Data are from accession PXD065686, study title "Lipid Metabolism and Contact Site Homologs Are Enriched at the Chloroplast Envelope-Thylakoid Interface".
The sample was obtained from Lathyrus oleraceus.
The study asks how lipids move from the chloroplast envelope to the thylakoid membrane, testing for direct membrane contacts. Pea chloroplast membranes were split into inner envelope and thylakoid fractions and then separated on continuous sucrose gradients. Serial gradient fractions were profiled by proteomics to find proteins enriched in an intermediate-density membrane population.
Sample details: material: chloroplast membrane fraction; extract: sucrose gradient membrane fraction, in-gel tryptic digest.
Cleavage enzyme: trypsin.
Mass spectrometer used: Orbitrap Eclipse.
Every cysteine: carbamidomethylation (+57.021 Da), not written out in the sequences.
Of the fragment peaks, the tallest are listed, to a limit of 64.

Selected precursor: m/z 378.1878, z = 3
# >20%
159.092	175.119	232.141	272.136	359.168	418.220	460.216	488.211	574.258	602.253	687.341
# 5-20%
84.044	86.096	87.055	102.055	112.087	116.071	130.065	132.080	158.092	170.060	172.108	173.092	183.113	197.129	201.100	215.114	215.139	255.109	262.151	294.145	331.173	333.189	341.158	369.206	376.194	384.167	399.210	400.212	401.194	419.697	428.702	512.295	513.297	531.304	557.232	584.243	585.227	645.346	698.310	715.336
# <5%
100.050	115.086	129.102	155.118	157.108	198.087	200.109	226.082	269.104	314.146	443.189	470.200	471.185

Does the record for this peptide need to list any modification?
None.

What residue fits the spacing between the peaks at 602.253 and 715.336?
Measured gap 113.083 versus residue mass 113.084: a match to leucine or isoleucine (L/I).

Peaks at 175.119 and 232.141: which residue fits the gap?
gap=57.022; residue=glycine (G); residue mass=57.021

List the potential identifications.
* RDSENLWGR	0.99

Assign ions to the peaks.
| m/z | ion |
|---|---|
| 84.04 | imm(E-H2O) |
| 86.10 | imm(L/I) |
| 87.06 | imm(N) |
| 102.06 | imm(E) |
| 112.09 | imm(R-NH3) |
| 157.11 | y1-H2O |
| 158.09 | y1-NH3 |
| 159.09 | imm(W) |
| 175.12 | y1 |
| 201.10 | y3-NH3²⁺ |
| 215.11 | y2-NH3 |
| 232.14 | y2 |
| 255.11 | b2-NH3 |
| 272.14 | b2 |
| 331.17 | a3 |
| 341.16 | b3-H2O |
| 359.17 | b3 |
| 400.21 | y3-H2O |
| 401.19 | y3-NH3 |
| 418.22 | y3 |
| 460.22 | a4 |
| 470.20 | b4-H2O |
| 471.19 | b4-NH3 |
| 488.21 | b4 |
| 513.30 | y4-H2O |
| 531.30 | y4 |
| 574.26 | a5 |
| 584.24 | b5-H2O |
| 585.23 | b5-NH3 |
| 602.25 | b5 |
| 645.35 | y5 |
| 687.34 | a6 |
| 698.31 | b6-NH3 |
| 715.34 | b6 |

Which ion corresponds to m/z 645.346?
The peak at m/z 645.346 is the ion y5, which here means the last 5 residues (NLWGR), charge 1+.

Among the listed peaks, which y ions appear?
y1, y2, y3, y4 and y5.

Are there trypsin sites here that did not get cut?
Missed cleavage count: 1; located after R1.